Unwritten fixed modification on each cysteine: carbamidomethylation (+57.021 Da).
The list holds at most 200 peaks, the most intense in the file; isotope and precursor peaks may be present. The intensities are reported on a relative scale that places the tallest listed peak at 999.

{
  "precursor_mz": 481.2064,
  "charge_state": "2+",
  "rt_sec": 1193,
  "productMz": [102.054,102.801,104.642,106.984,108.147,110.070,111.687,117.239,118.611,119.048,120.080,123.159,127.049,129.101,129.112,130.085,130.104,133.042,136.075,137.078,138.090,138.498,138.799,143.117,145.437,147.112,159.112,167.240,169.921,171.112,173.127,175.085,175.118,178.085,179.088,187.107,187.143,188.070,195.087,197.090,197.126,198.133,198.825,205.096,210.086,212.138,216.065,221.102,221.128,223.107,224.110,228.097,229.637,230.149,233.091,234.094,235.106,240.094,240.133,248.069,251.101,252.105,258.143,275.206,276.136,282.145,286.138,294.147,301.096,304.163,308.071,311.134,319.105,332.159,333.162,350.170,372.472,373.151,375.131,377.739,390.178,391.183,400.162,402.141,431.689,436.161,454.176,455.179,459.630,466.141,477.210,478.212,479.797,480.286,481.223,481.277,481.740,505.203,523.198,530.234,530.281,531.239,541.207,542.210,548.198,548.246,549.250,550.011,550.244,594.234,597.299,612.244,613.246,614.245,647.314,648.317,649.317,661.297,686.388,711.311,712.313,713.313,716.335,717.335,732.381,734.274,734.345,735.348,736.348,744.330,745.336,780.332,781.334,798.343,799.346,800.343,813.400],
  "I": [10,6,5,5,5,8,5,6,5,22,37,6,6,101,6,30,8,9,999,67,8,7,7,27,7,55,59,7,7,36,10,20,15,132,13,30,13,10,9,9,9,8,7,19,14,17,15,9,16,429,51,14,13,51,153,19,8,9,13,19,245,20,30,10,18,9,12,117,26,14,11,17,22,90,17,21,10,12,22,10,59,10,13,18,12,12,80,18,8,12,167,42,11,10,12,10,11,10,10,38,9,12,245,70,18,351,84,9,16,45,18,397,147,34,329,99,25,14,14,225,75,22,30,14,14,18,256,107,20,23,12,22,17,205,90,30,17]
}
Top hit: YSVASCM(+15.99)K (high)
Formula: C39H64N10O14S2; Theoretical neutral mass: 960.4045 Da; Backbone bonds with an ion: 7 of 7; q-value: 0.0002; Residues the ladder does not order: none
Peak annotations: 129.10 [y1-H2O], 130.09 [y1-NH3], 130.10 [y1-H2O 13C], 133.04 [imm(C(cam))], 136.08 [imm(Y)], 137.08 [imm(Y) 13C], 143.12 [internal-VA-CO], 147.11 [y1], 159.11 [internal-SV-CO], 171.11 [internal-VA], 187.11 [internal-SV], 223.11 [a2], 224.11 [a2 13C], 230.15 [y2-CH4SO], 233.09 [b2-H2O], 234.09 [b2-H2O 13C], 240.13 [internal-SVA-H2O], 248.07 [internal-SC], 251.10 [b2], 252.11 [b2 13C], 258.14 [internal-SVA], 276.14 [y2-H2O], 294.15 [y2], 301.10 [internal-ASC-H2O], 308.07 [internal-CM(+15.99)], 319.11 [internal-ASC], 332.16 [b3-H2O], 333.16 [b3-H2O 13C], 350.17 [b3], 390.18 [y3-CH4SO], 391.18 [y3-CH4SO 13C], 454.18 [y3], 455.18 [y3 13C], 466.14 [internal-ASCM(+15.99)], 477.21 [y4-CH4SO], 478.21 [y4-CH4SO 13C], 523.20 [y4-H2O], 541.21 [y4], 542.21 [y4 13C], 548.25 [y5-CH4SO], 549.25 [y5-CH4SO 13C], 594.23 [y5-H2O], 612.24 [y5], 613.25 [y5 13C], 614.25 [y5 13C2], 647.31 [y6-CH4SO], 648.32 [y6-CH4SO 13C], 649.32 [y6-CH4SO 13C2], 711.31 [y6], 712.31 [y6 13C], 713.31 [y6 13C2], 734.35 [y7-CH4SO], 735.35 [y7-CH4SO 13C], 736.35 [y7-CH4SO 13C2], 780.33 [y7-H2O], 781.33 [y7-H2O 13C], 798.34 [y7], 799.35 [y7 13C], 800.34 [y7 13C2]

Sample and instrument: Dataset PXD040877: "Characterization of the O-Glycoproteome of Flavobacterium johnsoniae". The biological material was derived from Flavobacterium johnsoniae UW101. Peptides were generated by digestion with trypsin. The instrument used was Orbitrap Fusion Lumos.